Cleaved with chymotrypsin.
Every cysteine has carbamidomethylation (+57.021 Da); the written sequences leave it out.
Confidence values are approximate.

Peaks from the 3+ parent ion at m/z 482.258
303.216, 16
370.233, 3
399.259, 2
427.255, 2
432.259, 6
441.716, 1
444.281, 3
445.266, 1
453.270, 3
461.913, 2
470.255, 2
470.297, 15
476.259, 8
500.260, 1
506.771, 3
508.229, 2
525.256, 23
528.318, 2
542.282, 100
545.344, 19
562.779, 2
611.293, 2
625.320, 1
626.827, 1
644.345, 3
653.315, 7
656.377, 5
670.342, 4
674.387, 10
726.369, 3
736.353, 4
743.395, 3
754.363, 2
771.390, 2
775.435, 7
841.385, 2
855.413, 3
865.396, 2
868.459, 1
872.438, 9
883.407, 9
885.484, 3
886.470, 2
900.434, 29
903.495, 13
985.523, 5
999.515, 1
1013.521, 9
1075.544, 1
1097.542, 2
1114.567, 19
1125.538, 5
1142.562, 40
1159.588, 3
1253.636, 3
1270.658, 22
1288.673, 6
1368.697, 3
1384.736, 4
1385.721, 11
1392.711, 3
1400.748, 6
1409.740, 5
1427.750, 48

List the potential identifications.
RGRGDQTEIEKR, probability 99%

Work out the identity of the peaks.
303.216,y2+
370.233,b3+
399.259,a4+
427.255,b4+
432.259,y3+
441.716,b8-H2O++
476.259,precursor-H2O+++
525.256,b5-NH3+
528.318,y4-NH3+
542.282,b5+
545.344,y4+
562.779,b10-H2O++
626.827,b11-H2O++
653.315,b6-NH3+
656.377,y5-H2O+
670.342,b6+
674.387,y5+
743.395,a7+
754.363,b7-NH3+
771.390,b7+
775.435,y6+
872.438,a8+
883.407,b8-NH3+
885.484,y7-H2O+
886.470,y7-NH3+
900.434,b8+
903.495,y7+
985.523,a9+
1013.521,b9+
1075.544,y9+
1114.567,a10+
1125.538,b10-NH3+
1142.562,b10+
1253.636,b11-NH3+
1270.658,b11+
1288.673,y11+

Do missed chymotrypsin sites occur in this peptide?
Count: 0.

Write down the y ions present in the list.
y2, y3, y4, y5, y6, y7, y9 and y11.

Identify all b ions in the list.
b3, b4, b5, b6, b7, b8, b9, b10 and b11.